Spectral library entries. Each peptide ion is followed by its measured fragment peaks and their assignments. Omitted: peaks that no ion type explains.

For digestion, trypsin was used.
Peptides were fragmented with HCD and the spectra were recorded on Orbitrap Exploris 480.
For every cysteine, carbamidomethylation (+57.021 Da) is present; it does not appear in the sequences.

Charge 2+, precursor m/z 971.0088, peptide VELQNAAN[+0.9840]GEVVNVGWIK
{101.071, 88} (imm. Q)
{147.113, 112} (y1)
{159.091, 80} (imm. W)
{201.123, 139} (a2)
{229.118, 614} (b2)
{242.150, 278} (int LQ)
{243.108, 97} (int QN)
{260.197, 155} (y2)
{314.145, 97} (int QNA)
{342.202, 219} (b3)
{356.193, 142} (int LQN)
{371.192, 92} (int ELQ)
{427.232, 80} (int LQNA)
{446.275, 86} (y3)
{470.260, 131} (b4)
{503.297, 527} (y4)
{567.277, 180} (b5-NH3)
{584.305, 111} (b5)
{602.367, 154} (y5)
{638.315, 164} (b6-NH3)
{655.341, 248} (b6)
{709.352, 90} (b7-NH3)
{716.409, 369} (y6)
{726.377, 98} (b7)
{791.405, 93} (y15-H2O²⁺)
{815.477, 288} (y7)
{914.547, 207} (y8)
{1043.584, 112} (y9)
{1100.609, 389} (y10)
{1215.639, 977} (y11)
{1286.676, 999} (y12)
{1357.714, 405} (y13)
{1454.733, 90} (y14-NH3)
{1471.757, 495} (y14)
How sure: 0.99

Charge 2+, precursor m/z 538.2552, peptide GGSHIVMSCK
{110.071, 538} (imm. H)
{129.102, 731} (y1-H2O)
{130.086, 228} (y1-NH3)
{133.043, 236} (imm. C(cam))
{147.113, 433} (y1)
{225.098, 114} (int SH)
{307.143, 375} (y2)
{311.145, 343} (a4)
{321.130, 154} (b4-H2O)
{339.141, 626} (b4)
{394.175, 432} (y3)
{424.230, 386} (a5)
{437.717, 525} (y7²⁺)
{452.225, 523} (b5)
{481.234, 226} (y8²⁺)
{509.743, 99} (y9²⁺)
{525.216, 416} (y4)
{529.249, 299} (precursor-H2O²⁺)
{551.294, 362} (b6)
{624.285, 999} (y5)
{682.333, 229} (b7)
{737.369, 704} (y6)
{751.351, 117} (b8-H2O)
{769.367, 185} (b8)
{874.422, 96} (y7)
How sure: 0.99